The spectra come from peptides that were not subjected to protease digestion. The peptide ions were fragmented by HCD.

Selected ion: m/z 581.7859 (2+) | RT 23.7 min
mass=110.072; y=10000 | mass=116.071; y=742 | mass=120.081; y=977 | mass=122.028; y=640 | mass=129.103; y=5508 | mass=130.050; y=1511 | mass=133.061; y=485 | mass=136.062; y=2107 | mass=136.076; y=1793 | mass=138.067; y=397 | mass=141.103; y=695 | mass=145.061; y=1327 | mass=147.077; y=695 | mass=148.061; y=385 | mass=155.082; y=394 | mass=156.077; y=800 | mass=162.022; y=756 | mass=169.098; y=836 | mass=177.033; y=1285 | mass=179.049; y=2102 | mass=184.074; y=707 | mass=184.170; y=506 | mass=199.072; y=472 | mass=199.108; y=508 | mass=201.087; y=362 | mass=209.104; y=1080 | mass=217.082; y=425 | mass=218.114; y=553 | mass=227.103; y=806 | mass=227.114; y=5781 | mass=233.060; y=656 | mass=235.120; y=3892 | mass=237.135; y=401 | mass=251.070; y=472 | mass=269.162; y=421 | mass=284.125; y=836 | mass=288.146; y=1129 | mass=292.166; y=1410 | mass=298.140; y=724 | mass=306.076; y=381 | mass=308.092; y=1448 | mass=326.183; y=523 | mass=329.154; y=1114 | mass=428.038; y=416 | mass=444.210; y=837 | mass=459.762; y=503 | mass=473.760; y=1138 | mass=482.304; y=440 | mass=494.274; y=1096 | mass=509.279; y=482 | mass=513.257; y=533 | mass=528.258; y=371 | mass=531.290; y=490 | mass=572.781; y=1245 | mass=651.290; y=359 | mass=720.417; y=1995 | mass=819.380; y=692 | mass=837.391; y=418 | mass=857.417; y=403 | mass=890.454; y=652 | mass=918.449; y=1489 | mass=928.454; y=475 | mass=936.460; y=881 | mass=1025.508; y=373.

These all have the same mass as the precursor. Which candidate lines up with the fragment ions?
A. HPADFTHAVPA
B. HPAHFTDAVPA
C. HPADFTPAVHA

C; HPADFTPAVHA.

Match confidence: 99%
Peaks accounted for: immonium H = 110.072, immonium F = 120.081, internal-PA-CO = 141.103, internal-PA = 169.098, internal-TP = 199.108, y2-H2O = 209.104, y2 = 227.114, b2 = 235.120, internal-VH = 237.135, internal-PAD = 284.125, b3-H2O = 288.146, y3 = 326.183, y5 = 494.274, y10^2 = 513.257, b10-H2O^2 = 528.258, p-H2O^2 = 572.781, b6-H2O = 651.290, b8-H2O = 819.380, b8 = 837.391, y8 = 857.417, b9-H2O = 918.449, y9 = 928.454, b9 = 936.460, y10 = 1025.508